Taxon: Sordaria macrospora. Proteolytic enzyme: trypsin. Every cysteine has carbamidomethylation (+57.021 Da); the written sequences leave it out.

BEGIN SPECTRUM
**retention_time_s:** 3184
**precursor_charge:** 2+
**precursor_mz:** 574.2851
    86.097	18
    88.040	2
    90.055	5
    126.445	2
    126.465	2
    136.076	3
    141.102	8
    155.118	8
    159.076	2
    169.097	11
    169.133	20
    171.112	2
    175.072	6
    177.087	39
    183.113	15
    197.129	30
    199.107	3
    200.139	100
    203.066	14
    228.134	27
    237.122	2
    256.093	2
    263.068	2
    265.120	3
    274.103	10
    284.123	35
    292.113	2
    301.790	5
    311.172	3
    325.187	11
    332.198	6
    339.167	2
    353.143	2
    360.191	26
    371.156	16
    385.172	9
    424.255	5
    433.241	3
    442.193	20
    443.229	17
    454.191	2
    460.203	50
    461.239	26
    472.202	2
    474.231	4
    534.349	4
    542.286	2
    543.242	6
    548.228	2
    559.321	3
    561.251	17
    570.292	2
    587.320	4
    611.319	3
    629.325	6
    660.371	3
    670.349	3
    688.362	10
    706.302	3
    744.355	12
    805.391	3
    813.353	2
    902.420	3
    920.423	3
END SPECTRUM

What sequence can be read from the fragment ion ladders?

Taking the precursor at m/z 574.2851 with its charge of 2+, we get a neutral mass of 1146.556 Da.

y ions in order from the C-terminus, measured from water plus a proton (19.018):
y1 90.055: +71.037 = A
y2 177.087: +87.032 = S
y3 292.113: +115.026 = D
y5 460.203: +168.090 = possibly A + P
y6 561.251: +101.048 = T
y(n) 920.423: +359.172 = unidentified residues
Remainder from the last y ion to MH+: 227.14 = possibly A + R, or L/I + N, or Q + V

b series, read from the N-terminus, starting from a proton (1.007):
b2 228.134: +227.127 = possibly A + R, or L/I + N, or Q + V
b3 325.187: +97.053 = P
b4 424.255: +99.068 = V
b5 587.320: +163.065 = Y
b6 688.362: +101.042 = T

Partial sequence: (227.127 Da)PVYT(168.090 Da)DSA.

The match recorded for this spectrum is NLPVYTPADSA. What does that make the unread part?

The gap of 227.127 is NL, calculated 227.127.
The gap of 168.090 is PA, calculated 168.090.
Whole peptide: calculated 1146.556 Da, measured 1146.556.

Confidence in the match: firm, 99%
Annotated peaks: 86.097 [Imm-L/I], 88.040 [Imm-D], 90.055 [y1], 136.076 [Imm-Y], 141.102 [internal-PA-CO], 159.076 [y2-H2O], 169.097 [internal-PA], 169.133 [internal-PV-CO], 171.112 [internal-TP-CO], 175.072 [internal-DS-CO], 177.087 [y2], 197.129 [internal-PV], 199.107 [internal-TP], 200.139 [a2], 203.066 [internal-DS], 228.134 [b2], 237.122 [internal-YT-CO], 265.120 [internal-YT], 274.103 [y3-H2O], 284.123 [internal-PAD], 292.113 [y3], 325.187 [b3], 360.191 [internal-PVY], 371.156 [internal-PADS], 385.172 [internal-TPAD], 424.255 [b4], 442.193 [y5-H2O], 460.203 [y5], 461.239 [internal-PVYT], 543.242 [y6-H2O], 559.321 [a5], 561.251 [y6], 570.292 [b5-NH3], 587.320 [b5], 629.325 [internal-PVYTPA], 660.371 [a6], 670.349 [b6-H2O], 688.362 [b6], 706.302 [y7-H2O], 902.420 [y9-H2O], 920.423 [y9]